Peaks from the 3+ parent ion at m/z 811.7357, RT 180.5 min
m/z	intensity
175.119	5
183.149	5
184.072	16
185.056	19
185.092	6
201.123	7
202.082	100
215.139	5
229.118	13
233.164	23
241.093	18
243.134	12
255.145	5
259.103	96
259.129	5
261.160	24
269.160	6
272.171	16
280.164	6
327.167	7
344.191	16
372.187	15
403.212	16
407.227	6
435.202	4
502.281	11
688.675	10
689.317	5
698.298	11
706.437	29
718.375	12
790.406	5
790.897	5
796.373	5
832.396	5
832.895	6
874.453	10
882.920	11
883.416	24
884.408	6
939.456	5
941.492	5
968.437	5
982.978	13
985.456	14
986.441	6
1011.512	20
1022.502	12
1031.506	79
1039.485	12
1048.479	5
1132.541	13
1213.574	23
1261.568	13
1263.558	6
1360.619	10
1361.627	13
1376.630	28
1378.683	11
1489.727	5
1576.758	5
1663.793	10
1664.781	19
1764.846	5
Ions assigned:
| m/z | ion |
|---|---|
| 202.082 | b2 |
| 259.103 | b3 |
| 1031.506 | y18^2 |
| 1376.630 | y11 |
| 1213.574 | y10 |
| 1011.512 | y8 |
| 185.056 | b2-NH3 |
| 241.093 | b3-H2O |
| 272.171 | y2 |
| 184.072 | b2-H2O |
| 344.191 | a4 |
| 403.212 | y3 |
| 372.187 | b4 |
| 982.978 | y17^2 |
| 1022.502 | y18-H2O^2 |
| 502.281 | y4 |
| 882.920 | y15^2 |
| 874.453 | y7 |
| 1663.793 | y14 |
| 201.123 | SL internal |
| 832.895 | y14^2+i |
| 185.092 | PS internal |
| 1489.727 | y12 |
| 832.396 | y14^2 |
| 255.145 | y2-NH3 |
| 939.456 | y16^2 |
| 1576.758 | y13 |
| 175.119 | y1 |
| 215.139 | LT internal |
| 1764.846 | y15 |
Shortlist:
  NSGLPSLTSSLYSDHSWVVMPR (secure, 99%)
Modified residues: none; Molecular formula: C107H165N29O34S; Calculated monoisotopic mass: 2432.1794 Da; Mass error: +2.4 ppm; Matched intensity: 62%; Precursor neutral mass: 2432.185 Da

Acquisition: Sample: Homo sapiens. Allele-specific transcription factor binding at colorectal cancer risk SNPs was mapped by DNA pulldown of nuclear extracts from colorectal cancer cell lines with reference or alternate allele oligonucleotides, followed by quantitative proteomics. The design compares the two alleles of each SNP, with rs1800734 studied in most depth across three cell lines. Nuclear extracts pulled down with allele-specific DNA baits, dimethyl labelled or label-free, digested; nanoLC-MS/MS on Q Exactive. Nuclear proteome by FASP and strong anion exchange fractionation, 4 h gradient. Fragmentation technique: HCD.